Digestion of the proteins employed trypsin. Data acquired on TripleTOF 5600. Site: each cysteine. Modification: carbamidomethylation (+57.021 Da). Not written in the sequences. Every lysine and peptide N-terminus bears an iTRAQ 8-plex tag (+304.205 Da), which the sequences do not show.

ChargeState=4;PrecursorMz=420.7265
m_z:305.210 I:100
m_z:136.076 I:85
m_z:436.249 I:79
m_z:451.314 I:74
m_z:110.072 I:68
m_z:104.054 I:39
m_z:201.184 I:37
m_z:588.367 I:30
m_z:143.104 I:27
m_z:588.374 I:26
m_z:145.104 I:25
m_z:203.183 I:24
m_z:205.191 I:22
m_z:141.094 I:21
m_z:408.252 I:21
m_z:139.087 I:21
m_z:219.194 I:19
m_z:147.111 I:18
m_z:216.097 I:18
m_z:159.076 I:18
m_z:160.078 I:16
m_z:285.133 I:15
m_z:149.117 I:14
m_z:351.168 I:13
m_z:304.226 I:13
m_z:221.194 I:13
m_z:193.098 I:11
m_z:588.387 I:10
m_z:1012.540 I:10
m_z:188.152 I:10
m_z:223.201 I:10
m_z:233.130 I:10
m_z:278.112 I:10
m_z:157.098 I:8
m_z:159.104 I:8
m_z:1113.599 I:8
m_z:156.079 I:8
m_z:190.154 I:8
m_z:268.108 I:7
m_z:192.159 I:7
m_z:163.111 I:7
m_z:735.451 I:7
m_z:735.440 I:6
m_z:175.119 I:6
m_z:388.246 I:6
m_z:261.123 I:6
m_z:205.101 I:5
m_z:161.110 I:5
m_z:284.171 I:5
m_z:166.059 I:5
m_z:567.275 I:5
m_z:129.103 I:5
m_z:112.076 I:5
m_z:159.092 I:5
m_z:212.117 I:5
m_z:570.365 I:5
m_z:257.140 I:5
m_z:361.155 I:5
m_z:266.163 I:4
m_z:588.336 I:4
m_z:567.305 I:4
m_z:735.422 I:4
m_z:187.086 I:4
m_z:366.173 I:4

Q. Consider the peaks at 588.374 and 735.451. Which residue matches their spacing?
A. Peak-to-peak difference 147.077; matches phenylalanine (F), residue mass 147.068.

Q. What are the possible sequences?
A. MMTGGYFHK (0.99)

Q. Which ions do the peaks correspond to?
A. Imm-M = 104.054; Imm-H = 110.072; Imm-Y = 136.076; TGG internal = 216.097; GGY internal = 278.112; tag ion = 305.210; a1 = 408.252; b1 = 436.249; y1 = 451.314; y2-H2O = 570.365; y2 = 588.374; y3 = 735.451; y6 = 1012.540; y7 = 1113.599